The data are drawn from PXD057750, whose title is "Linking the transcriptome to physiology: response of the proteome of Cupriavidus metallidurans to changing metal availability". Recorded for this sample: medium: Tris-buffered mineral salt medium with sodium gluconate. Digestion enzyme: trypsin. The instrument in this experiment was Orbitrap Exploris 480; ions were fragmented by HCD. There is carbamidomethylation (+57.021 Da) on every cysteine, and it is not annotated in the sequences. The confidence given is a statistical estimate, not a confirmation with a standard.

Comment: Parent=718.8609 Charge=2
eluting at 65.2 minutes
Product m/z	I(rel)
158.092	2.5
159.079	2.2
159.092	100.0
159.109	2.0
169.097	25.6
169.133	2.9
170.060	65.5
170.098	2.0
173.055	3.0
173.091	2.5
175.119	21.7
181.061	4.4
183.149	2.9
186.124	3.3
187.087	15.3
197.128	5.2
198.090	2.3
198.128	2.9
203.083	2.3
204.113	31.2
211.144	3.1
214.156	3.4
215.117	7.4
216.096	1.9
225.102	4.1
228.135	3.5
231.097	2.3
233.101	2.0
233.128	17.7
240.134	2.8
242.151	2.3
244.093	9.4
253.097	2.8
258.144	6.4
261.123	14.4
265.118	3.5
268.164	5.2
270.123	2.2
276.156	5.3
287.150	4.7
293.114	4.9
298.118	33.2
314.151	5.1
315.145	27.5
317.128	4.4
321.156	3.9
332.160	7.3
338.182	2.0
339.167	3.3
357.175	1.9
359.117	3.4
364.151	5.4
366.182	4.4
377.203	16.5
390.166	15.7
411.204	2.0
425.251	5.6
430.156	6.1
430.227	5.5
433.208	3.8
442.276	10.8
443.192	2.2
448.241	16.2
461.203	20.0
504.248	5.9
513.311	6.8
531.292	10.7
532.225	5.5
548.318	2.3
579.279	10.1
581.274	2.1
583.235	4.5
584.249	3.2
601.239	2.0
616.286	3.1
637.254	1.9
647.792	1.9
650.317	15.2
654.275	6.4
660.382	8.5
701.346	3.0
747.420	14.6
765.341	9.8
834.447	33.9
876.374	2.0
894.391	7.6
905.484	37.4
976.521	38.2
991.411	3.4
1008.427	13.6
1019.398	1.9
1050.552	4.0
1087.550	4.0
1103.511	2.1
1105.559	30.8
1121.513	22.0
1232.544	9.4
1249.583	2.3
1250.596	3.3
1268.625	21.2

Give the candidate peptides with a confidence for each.
APYEAASSFAPVAR (99%)

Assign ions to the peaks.
158.092: y1-NH3, 169.097: b2, 175.119: y1, 268.164: APV internal, 314.151: b3-H2O, 332.160: b3, 364.151: YEA internal, 390.166: PYE internal, 425.251: y4-NH3, 433.208: a4, 442.276: y4, 443.192: b4-H2O, 461.203: b4, 513.311: y5, 660.382: y6, 747.420: y7, 834.447: y8, 905.484: y9, 976.521: y10, 1087.550: y11-H2O, 1105.559: y11, 1268.625: y12
Likely co-fragmented peptide: WQLNEDAMATEK [z=2] - 276.156: y2, 315.145: b2, 377.203: y3, 448.241: y4, 579.279: y5, 650.317: y6, 765.341: y7, 894.391: y8, 1008.427: y9, 1121.513: y10